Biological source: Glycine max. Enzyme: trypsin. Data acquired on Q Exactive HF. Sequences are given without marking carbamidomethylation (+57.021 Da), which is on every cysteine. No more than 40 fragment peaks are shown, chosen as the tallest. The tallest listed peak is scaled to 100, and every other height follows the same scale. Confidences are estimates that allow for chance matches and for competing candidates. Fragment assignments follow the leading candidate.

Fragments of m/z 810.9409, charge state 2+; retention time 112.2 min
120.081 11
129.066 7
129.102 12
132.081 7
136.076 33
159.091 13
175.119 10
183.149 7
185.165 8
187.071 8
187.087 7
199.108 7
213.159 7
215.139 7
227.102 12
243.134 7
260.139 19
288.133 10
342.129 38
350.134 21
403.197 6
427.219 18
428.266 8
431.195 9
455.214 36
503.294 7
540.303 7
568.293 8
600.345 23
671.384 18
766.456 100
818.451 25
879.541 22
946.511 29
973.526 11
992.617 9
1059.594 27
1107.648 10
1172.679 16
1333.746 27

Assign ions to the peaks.
y1 = 175.12; y5 = 503.29; y6 = 600.35; y7 = 671.38; y8 = 818.45; y9 = 946.51; y10 = 1059.59; y11 = 1172.68; b2 = 187.07; b3 = 350.13; b4-18 = 431.20; imm F = 120.08; imm Y = 136.08

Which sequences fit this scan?
EGYVLLQFAPAVGTR
Chance of being right: 99%
Probable second peptide in the scan: TWPEDIIPLQPVGR, charge 2, m/z 810.94; its peaks: b2 = 288.13; y7 = 766.46; y8 = 879.54; y9 = 992.62; y10 = 1107.65; y12 = 1333.75